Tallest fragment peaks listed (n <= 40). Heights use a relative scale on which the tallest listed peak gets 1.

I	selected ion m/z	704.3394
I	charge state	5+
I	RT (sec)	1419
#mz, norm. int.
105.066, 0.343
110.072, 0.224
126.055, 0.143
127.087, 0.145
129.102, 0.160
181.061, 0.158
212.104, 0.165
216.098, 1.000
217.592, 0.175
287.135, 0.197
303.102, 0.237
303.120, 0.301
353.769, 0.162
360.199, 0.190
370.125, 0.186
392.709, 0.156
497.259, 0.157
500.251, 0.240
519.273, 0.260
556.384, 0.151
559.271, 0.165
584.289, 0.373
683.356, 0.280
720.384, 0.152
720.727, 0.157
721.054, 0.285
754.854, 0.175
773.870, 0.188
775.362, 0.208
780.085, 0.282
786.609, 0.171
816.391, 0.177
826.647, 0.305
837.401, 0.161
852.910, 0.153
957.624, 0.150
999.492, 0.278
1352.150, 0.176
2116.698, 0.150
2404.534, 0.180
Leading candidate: SQAVTGGHTQIQAGSHTETVEQDRSQTVSHGGAR
ID confidence: 60%
Neutral mass: 3516.661 Da
Identified fragments: y4+ 360.20; y5+ +H 497.26; y6+ +S 584.29; y7+ +V 683.36; y8++ +T 392.71; y10+ +SQ 999.49; y10++ 500.25; b2+ +SQ 216.10; b3+ +A 287.14; immonium H 110.07

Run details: The sample under study is from Homo sapiens. Conditions of this sample: material: buccal epithelial cells; clinical group: schizophrenia. Proteolysis was carried out with trypsin. These are HCD spectra acquired on Q Exactive HF-X.